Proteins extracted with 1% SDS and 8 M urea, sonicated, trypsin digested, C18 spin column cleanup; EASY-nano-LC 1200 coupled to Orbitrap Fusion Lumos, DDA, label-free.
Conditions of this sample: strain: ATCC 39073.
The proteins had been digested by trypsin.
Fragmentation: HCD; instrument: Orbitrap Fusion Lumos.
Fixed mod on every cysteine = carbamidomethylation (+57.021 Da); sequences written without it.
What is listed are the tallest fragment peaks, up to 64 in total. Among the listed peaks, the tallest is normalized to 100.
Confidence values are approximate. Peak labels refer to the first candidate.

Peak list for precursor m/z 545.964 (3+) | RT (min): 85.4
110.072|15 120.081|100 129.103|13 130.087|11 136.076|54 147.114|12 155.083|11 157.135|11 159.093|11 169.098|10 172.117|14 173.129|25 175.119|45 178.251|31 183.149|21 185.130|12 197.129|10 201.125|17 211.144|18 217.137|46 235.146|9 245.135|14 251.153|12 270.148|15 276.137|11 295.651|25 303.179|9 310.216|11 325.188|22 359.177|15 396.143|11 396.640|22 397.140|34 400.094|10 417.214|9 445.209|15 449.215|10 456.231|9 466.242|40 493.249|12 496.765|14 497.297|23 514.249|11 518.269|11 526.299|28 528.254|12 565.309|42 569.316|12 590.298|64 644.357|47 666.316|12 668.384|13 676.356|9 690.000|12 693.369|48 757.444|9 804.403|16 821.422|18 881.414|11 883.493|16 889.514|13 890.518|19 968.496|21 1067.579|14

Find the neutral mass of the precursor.
1634.870 Da, calculated as (m/z − 1.00728) × 3.

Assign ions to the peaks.
175.119  y1
303.179  y2
466.242  y3
565.309  y4
693.369  y5
821.422  y6
968.496  y7
1067.579  y8
245.135  b2
359.177  b3
456.231  b4
569.316  b5
668.384  b6
449.215  y3-NH3
804.403  y6-NH3
217.137  a2
183.149  PI-CO internal
211.144  PI internal
276.137  FQ internal
310.216  PIV internal
325.188  INP internal
120.081  imm(F)
136.076  imm(Y)

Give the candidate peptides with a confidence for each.
* MINPIVFQQVYQR, near certain
Likely also present: HLVFFIGSFPGAAM[Oxidation]K [z=3] - y1 147.114, b2 251.153, y5 493.249, y6 590.298, b5 644.357, b6 757.444